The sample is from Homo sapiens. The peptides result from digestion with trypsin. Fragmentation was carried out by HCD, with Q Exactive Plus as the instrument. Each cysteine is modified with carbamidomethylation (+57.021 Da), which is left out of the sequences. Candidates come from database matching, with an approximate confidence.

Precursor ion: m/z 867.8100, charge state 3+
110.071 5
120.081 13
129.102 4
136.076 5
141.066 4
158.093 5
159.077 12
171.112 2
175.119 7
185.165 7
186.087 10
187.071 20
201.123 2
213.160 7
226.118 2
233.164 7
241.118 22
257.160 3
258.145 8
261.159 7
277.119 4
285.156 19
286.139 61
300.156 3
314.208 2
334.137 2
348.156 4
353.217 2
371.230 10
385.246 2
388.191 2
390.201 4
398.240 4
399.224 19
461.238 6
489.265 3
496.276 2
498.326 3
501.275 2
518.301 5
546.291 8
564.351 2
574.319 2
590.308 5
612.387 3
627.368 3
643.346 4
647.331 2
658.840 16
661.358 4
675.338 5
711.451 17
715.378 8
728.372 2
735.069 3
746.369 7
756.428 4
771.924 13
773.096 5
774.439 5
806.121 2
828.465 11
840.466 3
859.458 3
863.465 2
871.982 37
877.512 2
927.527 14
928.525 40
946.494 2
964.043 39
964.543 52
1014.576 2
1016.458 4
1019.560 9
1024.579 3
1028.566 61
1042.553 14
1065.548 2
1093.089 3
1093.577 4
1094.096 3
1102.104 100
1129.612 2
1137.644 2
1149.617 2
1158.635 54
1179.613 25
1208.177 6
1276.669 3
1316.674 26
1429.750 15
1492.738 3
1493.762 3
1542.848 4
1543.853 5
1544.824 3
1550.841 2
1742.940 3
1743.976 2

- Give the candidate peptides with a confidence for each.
  N(+0.98)AVLFEAISLIIHHDSEPNLLVR
Probability: 98%

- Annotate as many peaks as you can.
  y1+ = 175.12 | y6+ = 711.45 | y8+ = 927.53 | y9+ = 1042.55 | y10+ = 1179.61 | y10++ = 590.31 | y11+ = 1316.67 | y11++ = 658.84 | y12+ = 1429.75 | y12++ = 715.38 | y13+ = 1542.85 | y13++ = 771.92 | y14++ = 828.47 | y15+ = 1742.94 | y15++ = 871.98 | y16++ = 928.53 | y17++ = 964.04 | y18++ = 1028.57 | y19++ = 1102.10 | y20++ = 1158.64 | y21++ = 1208.18 | b2+ = 187.07 | b3+ = 286.14 | b4+ = 399.22 | b5+ = 546.29 | b6+ = 675.34 | b7+ = 746.37 | b8+ = 859.46 | b9+ = 946.49 | y1-NH3+ = 158.09 | y2-NH3+ = 257.16 | y15-NH3++ = 863.47 | y18-H2O++ = 1019.56 | y19-H2O++ = 1093.09 | y19-NH3++ = 1093.58 | b7-H2O+ = 728.37 | a2+ = 159.08 | a3+ = 258.15 | a4+ = 371.23 | a5+ = 518.30 | internal-AV = 171.11 | internal-VL-CO = 185.17 | internal-IS = 201.12 | internal-VL = 213.16 | internal-LF-CO = 233.16 | internal-LF = 261.16 | internal-FE = 277.12 | internal-ISL = 314.21 | internal-FEA = 348.16 | internal-AISL = 385.25 | internal-LFE = 390.20 | internal-LFEA = 461.24 | Imm-H = 110.07 | Imm-F = 120.08 | y17++ isotope = 964.54 | y13+ isotope = 1543.85

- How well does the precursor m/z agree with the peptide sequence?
  The computed m/z is 867.8060; the error is therefore +4.6 ppm.